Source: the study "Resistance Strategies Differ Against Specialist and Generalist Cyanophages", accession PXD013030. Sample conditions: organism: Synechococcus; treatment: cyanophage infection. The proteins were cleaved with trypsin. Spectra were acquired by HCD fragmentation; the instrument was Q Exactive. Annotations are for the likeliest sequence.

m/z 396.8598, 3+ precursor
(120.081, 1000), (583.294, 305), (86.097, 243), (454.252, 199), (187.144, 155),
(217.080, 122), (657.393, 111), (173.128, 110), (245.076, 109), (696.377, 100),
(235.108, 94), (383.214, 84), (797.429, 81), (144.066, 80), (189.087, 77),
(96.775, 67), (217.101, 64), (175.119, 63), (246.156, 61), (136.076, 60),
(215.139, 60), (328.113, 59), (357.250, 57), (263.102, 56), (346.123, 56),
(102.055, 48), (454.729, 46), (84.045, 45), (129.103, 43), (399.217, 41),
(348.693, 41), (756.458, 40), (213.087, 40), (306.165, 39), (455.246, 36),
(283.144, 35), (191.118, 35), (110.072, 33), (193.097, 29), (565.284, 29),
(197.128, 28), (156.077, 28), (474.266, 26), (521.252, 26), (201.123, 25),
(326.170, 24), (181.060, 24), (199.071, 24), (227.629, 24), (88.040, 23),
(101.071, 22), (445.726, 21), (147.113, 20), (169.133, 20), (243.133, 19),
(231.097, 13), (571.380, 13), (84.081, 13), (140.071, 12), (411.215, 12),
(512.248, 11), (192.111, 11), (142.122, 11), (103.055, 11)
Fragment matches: none
Best candidate: unidentified
Measured neutral mass: 1187.558 Da